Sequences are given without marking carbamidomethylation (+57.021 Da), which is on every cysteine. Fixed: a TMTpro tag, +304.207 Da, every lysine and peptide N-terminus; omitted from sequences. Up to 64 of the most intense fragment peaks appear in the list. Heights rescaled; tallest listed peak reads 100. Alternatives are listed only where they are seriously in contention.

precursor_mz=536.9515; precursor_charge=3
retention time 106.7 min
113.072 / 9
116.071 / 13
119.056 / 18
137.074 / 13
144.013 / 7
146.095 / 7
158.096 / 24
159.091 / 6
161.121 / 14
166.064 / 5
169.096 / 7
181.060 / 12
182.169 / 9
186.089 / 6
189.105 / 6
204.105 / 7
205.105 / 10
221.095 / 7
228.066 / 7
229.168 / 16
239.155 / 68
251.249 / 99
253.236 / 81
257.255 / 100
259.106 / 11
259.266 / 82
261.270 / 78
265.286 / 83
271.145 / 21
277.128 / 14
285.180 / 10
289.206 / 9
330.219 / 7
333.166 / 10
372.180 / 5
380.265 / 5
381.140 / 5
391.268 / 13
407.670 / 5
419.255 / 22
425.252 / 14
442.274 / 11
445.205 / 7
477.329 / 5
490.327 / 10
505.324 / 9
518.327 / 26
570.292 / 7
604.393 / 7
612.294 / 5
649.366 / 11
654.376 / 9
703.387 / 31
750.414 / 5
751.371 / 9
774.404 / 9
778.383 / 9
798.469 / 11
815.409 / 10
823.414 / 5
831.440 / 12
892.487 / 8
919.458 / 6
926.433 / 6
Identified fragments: y(6) = 703.387 | b(2) = 518.327 | b(1) = 419.255 | y(4)-NH3 = 425.252 | a(1) = 391.268 | y(7) = 831.440 | y(4) = 442.274 | b(3) = 649.366 | a(2) = 490.327
Best hit: NVMEQFNPGLR
Estimated confidence: 0.90
Mods: only the fixed ones
Elemental formula: C64[13C]7H114N18[15N]2O20S
Calculated mass: 1607.8415 Da
Mass error: -5.5 ppm
Share of listed intensity explained: 13%
Backbone bonds with an ion: 6 of 10
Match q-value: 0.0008
Residues whose order the peaks leave open: F6-N7, P8-R11

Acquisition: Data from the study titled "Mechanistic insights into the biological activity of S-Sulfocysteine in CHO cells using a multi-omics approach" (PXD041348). Sample organism: Cricetulus griseus. Experimental condition: run type: fraction series; strain: CHO-K1 GS; material: cells; extract: tryptic peptides, high pH reversed-phase fraction; fraction: fraction 3. The enzyme used for digestion was trypsin. Acquired on timsTOF Pro.